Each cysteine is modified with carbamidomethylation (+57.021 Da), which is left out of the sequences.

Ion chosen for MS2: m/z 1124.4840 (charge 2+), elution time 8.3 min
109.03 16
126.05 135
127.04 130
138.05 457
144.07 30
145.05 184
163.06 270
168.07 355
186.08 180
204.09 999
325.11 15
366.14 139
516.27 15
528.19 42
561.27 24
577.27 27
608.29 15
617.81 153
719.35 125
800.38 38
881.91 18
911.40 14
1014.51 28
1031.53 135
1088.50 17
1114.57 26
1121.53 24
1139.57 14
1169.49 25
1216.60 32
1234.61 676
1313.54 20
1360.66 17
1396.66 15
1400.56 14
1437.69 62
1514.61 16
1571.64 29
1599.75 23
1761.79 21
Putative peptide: unknown

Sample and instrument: Taxon: Homo sapiens. Sample conditions: strain: HEK293T; material: cell lysate; extract: anti-FLAG immunoprecipitate, 3×FLAG peptide eluate; time: 48 h after transfection. Proteolytic enzyme: trypsin. Fragmentation was carried out by HCD, with Q Exactive HF as the instrument.